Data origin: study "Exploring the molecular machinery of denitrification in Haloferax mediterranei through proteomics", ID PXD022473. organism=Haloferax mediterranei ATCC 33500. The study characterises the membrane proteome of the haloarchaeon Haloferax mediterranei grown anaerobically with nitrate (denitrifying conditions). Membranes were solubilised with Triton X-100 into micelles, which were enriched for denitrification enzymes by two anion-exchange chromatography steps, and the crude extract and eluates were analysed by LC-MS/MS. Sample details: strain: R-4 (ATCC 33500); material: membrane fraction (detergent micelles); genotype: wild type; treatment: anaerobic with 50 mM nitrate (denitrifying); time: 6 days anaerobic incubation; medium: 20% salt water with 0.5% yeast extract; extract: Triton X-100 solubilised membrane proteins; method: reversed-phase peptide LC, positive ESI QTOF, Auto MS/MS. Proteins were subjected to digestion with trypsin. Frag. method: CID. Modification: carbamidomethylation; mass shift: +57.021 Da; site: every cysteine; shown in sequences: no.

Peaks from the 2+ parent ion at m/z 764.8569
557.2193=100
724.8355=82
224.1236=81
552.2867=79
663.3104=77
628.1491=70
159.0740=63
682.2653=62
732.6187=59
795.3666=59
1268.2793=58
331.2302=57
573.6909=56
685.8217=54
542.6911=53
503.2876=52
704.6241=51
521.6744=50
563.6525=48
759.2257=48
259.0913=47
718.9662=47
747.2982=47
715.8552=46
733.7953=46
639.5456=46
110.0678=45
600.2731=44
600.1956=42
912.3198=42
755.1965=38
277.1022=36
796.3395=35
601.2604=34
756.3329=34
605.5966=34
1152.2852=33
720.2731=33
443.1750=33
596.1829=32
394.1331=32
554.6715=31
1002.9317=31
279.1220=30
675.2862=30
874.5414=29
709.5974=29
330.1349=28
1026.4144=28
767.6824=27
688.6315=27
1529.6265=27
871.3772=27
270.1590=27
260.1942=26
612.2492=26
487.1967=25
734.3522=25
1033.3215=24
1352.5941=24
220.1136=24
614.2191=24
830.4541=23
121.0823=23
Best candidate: SAEEAGHIACGDALK
Est. probability: 90%
Could also be: none close
Calculated monoisotopic mass: 1527.6988 Da | Precursor error: +0.3 ppm | Explained intensity: 18% | Protein match: Electron transfer flavoprotein (fixC, I3R4M1) | Position in protein: 38-52 | Organism: Haloferax mediterranei | Measured neutral mass: 1527.699 Da | Residues the ladder does not order: S1-A2, E3-I8, G11-D12, L14-K15
Peak assignments: 159.07 b2+; 260.19 y2+; 331.23 y3+; 503.29 y5+; 663.31 y6+; 685.82 y13++; 734.35 y7+; 756.33 p-NH3++; 795.37 b8+; 1026.41 b10+